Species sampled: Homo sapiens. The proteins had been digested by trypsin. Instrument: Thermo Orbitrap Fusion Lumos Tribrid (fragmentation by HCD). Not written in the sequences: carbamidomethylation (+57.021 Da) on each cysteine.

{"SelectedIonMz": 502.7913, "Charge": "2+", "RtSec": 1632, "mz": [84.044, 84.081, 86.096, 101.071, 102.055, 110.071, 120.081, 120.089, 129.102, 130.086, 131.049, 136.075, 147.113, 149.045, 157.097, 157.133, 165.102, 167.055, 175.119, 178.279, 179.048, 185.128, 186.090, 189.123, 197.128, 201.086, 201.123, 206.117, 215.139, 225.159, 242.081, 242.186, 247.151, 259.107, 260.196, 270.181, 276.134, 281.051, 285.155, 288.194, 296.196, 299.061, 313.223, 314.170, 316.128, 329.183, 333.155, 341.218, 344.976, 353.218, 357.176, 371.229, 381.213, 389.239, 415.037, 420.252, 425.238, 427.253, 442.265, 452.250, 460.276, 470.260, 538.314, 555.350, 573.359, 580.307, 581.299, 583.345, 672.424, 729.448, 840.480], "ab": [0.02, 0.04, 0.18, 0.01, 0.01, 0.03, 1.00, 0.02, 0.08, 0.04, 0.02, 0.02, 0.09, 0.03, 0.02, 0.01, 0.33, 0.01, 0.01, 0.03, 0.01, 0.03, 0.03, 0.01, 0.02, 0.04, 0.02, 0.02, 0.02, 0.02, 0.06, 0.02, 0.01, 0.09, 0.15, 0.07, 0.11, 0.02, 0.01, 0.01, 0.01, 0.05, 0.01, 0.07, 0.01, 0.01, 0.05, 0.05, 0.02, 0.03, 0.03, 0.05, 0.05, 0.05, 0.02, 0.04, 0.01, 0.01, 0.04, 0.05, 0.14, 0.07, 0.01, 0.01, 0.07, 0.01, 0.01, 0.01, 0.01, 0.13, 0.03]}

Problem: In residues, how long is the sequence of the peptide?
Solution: Residue count: 9.

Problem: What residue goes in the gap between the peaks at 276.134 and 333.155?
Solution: A gap of 57.021 fits glycine (G), residue mass 57.021.

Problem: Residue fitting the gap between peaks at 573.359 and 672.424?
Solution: The gap is 99.065, which matches valine (V), residue mass 99.068.

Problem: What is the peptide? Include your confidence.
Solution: FQGVIAELK
Conf.: 99%

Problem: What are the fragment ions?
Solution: imm. E-18 84.044, imm. K-17 84.081, imm. L/I 86.096, imm. Q 101.071, imm. E 102.055, imm. F 120.081, y1-18 129.102, y1-17 130.086, y1 147.113, int. GV 157.097, int. IA-28 157.133, int. IA 185.128, int. AE 201.086, y2-18 242.186, b2-17 259.107, y2 260.196, int. GVI 270.181, b2 276.134, int. QGV 285.155, int. IAE 314.170, b3-17 316.128, b3 333.155, int. GVIA 341.218, y3-18 371.229, y3 389.239, y8-18^2 420.252, int. IAEL 427.253, y4-18 442.265, y4 460.276, y5-18 555.350, y5 573.359, y6 672.424, y7 729.448, y8-17 840.480

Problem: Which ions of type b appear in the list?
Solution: b2 and b3.

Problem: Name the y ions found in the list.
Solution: y1, y2, y3, y4, y5, y6 and y7.

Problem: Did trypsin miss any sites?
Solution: Zero missed sites.

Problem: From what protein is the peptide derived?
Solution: Collagen alpha-1(XVIII) chain (COL18A1, P39060), residues 631 to 639.